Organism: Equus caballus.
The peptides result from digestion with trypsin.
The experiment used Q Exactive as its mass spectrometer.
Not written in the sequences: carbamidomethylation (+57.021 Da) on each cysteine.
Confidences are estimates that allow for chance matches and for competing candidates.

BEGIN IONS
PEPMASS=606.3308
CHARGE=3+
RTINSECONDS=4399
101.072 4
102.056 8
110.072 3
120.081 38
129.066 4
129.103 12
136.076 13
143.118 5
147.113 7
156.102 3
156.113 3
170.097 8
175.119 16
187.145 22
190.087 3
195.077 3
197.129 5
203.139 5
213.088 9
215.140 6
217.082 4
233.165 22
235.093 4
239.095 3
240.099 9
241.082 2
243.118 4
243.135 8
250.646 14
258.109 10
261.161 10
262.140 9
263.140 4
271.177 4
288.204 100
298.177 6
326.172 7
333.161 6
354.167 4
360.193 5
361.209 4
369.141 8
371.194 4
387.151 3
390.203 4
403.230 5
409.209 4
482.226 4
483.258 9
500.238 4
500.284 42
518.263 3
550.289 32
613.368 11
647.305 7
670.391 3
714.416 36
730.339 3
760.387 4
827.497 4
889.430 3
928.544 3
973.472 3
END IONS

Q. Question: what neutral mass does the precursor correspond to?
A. (m/z − 1.00728) × 3 = 1815.971 Da.

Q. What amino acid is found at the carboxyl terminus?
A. Residue: arginine (R).

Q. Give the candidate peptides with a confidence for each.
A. FLEQELETITIPDLR
Certainty: near certain
Close rivals: none in contention

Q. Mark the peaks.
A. 101.072 (imm. Q), 102.056 (imm. E), 120.081 (imm. F), 175.119 (y1), 187.145 (internal TI-CO), 197.129 (internal TI-H2O), 213.088 (internal PD), 215.140 (internal TI), 233.165 (a2), 240.099 (internal EQ-H2O), 243.135 (internal LE), 250.646 (y4²⁺), 258.109 (internal EQ), 261.161 (b2), 271.177 (y2-NH3), 288.204 (y2), 326.172 (internal IPD), 369.141 (internal EQE-H2O), 371.194 (internal LEQ), 387.151 (internal EQE), 390.203 (b3), 403.230 (y3), 483.258 (y4-NH3), 500.238 (internal LEQE), 500.284 (y4), 518.263 (b4), 613.368 (y5), 647.305 (b5), 714.416 (y6), 760.387 (b6), 827.497 (y7), 889.430 (b7), 928.544 (y8)

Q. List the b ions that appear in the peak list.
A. b2, b3, b4, b5, b6 and b7.

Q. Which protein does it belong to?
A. Phospholipid transfer protein (PLTP, F7CR03), residues 92 to 106.

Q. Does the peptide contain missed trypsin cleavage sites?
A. Zero missed sites.